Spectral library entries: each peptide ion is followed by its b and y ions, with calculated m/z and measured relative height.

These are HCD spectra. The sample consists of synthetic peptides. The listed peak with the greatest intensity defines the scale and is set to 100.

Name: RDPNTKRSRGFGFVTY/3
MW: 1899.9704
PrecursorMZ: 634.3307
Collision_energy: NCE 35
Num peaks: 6
182.081 50 y1
272.135 100 b2
283.129 50 y2
434.741 4 b7^2
760.397 8 b13^2
815.428 71 y14^2

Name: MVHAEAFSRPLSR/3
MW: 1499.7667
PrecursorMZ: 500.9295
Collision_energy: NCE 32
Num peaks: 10
175.119 6 y1
231.116 5 b2
368.175 14 b3
431.748 2 y7^2
467.267 15 y8^2
472.288 11 y4
531.788 29 y9^2
567.307 100 y10^2
635.836 78 y11^2
685.370 12 y12^2

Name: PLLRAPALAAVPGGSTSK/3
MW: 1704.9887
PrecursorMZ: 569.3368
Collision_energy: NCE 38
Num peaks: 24
147.113 6 y1
211.144 4 b2
234.145 8 y2
276.187 2 b5^2
317.164 25 y7^2
324.713 3 b6^2
335.193 9 y3
360.232 18 b7^2
416.774 24 b8^2
422.225 5 y4
452.292 16 b9^2
479.246 9 y5
480.329 7 b4
536.267 27 y6
551.366 6 b5
633.320 100 y7
719.456 39 b7
732.389 6 y8
803.426 3 y9
832.540 34 b8
874.463 2 y10
903.577 27 b9
974.615 35 b10
1073.683 3 b11

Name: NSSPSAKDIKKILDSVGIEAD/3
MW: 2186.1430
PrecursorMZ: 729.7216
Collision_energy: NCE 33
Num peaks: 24
134.045 91 y1
202.082 69 b2
205.082 95 y2
289.114 12 b3
334.124 19 y3
447.209 3 y4
504.230 3 y5
544.236 3 b6
635.362 7 b12^2
690.330 3 y7
691.904 8 b13^2
700.903 5 y13^2
749.417 7 b14^2
787.358 14 b8
792.933 5 b15^2
842.467 20 b16^2
870.978 100 b17^2
900.442 7 b9
927.520 64 b18^2
950.025 13 y18^2
992.042 45 b19^2
993.541 7 y19^2
1027.560 5 b20^2
1028.537 6 b10

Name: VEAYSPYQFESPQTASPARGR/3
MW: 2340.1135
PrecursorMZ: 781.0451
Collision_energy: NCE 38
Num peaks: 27
175.119 10 y1
229.118 100 b2
232.140 9 y2
278.669 1 y5^2
300.155 34 b3
322.185 1 y6^2
388.242 1 y3
408.228 2 y8^2
520.783 17 y10^2
556.331 5 y5
564.299 28 y11^2
628.821 11 y12^2
643.363 4 y6
702.355 22 y13^2
714.401 4 y7
766.384 17 y14^2
815.448 3 y8
847.916 17 y15^2
896.442 45 y16^2
939.958 21 y17^2
1021.490 8 y18^2
1040.560 10 y10
1057.009 14 y19^2
1121.530 4 y20^2
1127.592 6 y11
1256.634 2 y12
1403.703 3 y13

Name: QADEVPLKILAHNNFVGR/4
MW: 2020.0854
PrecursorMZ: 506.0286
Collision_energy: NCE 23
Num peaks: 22
200.103 4 b2
232.140 2 y2
331.209 5 y3
353.685 1 y6^2
422.215 4 y7^2
423.579 5 y11^3
457.733 6 y8^2
461.274 2 y12^3
478.277 5 y4
493.625 100 y13^3
514.275 11 y9^2
515.279 2 b14^3
526.647 52 y14^3
569.662 15 y15^3
570.817 13 y10^2
592.320 6 y5
608.004 66 y16^3
631.683 14 y17^3
634.865 8 y11^2
691.407 4 y12^2
706.363 6 y6
739.933 18 y13^2

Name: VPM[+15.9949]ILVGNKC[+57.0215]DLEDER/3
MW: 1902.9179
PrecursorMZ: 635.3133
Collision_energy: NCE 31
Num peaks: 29
175.119 19 y1
197.128 13 b2
304.162 100 y2
344.164 6 b3
419.188 10 y3
457.248 10 b4
468.690 4 y7^2
532.737 10 y8^2
548.231 15 y4
570.332 19 b5
589.759 4 y9^2
618.270 28 y10^2
622.312 4 b11^2
661.315 24 y5
667.804 34 y11^2
669.400 4 b6
724.346 41 y12^2
726.422 1 b7
776.342 29 y6
780.888 37 y13^2
800.889 3 b14^2
840.465 3 b8
854.406 26 y14^2
902.932 13 y15^2
936.373 32 y7
1064.468 4 y8
1235.532 10 y10
1334.600 4 y11
1447.685 1 y12

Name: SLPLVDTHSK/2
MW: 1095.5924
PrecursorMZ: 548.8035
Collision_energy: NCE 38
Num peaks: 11
147.113 65 y1
201.123 33 b2
234.145 24 y2
298.176 7 b3
371.204 27 y3
448.745 69 y8^2
472.251 46 y4
587.278 42 y5
686.347 100 y6
799.431 60 y7
896.484 55 y8